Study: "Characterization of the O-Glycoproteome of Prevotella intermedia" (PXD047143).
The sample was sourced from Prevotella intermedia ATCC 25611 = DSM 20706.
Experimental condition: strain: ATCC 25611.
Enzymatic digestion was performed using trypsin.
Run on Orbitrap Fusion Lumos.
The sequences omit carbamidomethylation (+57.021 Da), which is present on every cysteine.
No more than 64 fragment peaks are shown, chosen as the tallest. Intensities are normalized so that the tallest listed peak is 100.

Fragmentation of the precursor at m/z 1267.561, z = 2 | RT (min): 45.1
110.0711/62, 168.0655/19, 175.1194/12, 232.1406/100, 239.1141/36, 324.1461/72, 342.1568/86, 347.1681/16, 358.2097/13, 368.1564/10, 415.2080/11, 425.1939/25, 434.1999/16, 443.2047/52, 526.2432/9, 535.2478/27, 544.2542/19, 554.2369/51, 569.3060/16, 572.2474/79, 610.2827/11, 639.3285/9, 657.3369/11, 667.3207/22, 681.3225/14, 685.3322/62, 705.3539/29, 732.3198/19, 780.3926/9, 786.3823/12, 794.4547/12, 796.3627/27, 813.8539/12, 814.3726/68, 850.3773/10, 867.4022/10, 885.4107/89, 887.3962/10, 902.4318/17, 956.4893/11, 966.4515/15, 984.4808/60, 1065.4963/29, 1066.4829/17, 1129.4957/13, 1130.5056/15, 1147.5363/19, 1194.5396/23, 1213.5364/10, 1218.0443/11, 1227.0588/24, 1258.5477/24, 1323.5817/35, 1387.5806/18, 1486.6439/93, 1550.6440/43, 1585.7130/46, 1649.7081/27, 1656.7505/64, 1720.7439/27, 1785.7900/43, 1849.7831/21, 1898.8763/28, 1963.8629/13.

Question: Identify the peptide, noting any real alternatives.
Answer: {"GFHTELEAVYEEYNM(ox)GLTSDGR": "99%"}

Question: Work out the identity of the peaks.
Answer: 110.0711 immonium H | 175.1194 y1 | 232.1406 y2 | 239.1141 HT internal | 324.1461 b3-H2O | 342.1568 b3 | 347.1681 y3 | 368.1564 HTE internal | 415.2080 a4 | 425.1939 b4-H2O | 434.1999 y4 | 443.2047 b4 | 535.2478 y5 | 544.2542 a5 | 554.2369 b5-H2O | 572.2474 b5 | 657.3369 a6 | 667.3207 b6-H2O | 685.3322 b6 | 705.3539 y7 | 786.3823 a7 | 796.3627 b7-H2O | 814.3726 b7 | 867.4022 b8-H2O | 885.4107 b8 | 902.4318 y9-CH4SO | 956.4893 a9 | 984.4808 b9 | 1065.4963 y10-CH4SO | 1129.4957 y10 | 1130.5056 y10 isotope | 1147.5363 b10 | 1194.5396 y11-CH4SO | 1258.5477 y11 | 1323.5817 y12-CH4SO | 1387.5806 y12 | 1486.6439 y13-CH4SO | 1550.6440 y13 | 1585.7130 y14-CH4SO | 1649.7081 y14 | 1656.7505 y15-CH4SO | 1720.7439 y15 | 1785.7900 y16-CH4SO | 1849.7831 y16 | 1898.8763 y17-CH4SO

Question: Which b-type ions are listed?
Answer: b3, b4, b5, b6, b7, b8, b9 and b10.